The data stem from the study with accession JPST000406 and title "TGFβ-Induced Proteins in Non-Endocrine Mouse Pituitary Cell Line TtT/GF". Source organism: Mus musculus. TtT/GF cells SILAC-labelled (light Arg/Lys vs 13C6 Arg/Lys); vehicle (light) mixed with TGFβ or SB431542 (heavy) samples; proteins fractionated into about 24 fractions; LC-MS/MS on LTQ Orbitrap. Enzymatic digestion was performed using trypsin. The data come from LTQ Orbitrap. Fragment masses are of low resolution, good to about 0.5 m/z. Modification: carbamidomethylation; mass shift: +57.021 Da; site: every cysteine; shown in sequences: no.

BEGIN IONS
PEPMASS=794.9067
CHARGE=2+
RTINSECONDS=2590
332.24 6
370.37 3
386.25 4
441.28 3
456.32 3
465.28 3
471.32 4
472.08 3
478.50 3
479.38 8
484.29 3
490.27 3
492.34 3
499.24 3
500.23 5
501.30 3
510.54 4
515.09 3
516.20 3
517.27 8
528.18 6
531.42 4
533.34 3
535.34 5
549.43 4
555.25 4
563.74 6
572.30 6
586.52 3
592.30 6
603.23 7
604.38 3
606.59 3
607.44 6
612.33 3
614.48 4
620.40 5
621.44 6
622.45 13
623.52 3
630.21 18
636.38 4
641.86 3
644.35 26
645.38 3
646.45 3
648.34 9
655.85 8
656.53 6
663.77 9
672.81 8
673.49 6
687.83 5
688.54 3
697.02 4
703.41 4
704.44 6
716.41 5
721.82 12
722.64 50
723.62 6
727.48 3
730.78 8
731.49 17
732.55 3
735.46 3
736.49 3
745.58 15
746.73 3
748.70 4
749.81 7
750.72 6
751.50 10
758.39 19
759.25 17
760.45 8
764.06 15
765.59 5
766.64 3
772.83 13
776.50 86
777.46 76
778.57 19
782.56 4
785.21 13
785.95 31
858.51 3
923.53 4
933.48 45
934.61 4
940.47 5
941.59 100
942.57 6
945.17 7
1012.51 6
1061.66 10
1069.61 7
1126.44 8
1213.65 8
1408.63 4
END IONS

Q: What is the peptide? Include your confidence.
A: MMLSGGAPLSPQTHR(+6) - 99%

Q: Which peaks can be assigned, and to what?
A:
y8: 941.59
p-H2O^2+: 785.95
y5: 644.35
b7-H2O: 630.21
y6: 731.49
b8: 745.58
y13^2+: 663.77
b7: 648.34
y11: 1126.44
y12: 1213.65
y10: 1069.61
y9: 1012.51
y8 13C: 942.57
y8-H2O: 923.53
b14: 1408.63
y5 13C: 645.38
b8-H2O: 727.48
a5: 492.34
y6 13C: 732.55
b8 13C: 746.73
b9: 858.51

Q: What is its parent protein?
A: Long-chain-fatty-acid--CoA ligase 4 (Acsl4, Q9QUJ7), residues 438 to 452.

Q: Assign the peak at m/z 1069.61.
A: The peak at m/z 1069.61 belongs to y10, i.e. the last 10 residues (GAPLSPQTHR), charge 1+.

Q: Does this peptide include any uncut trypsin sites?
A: No.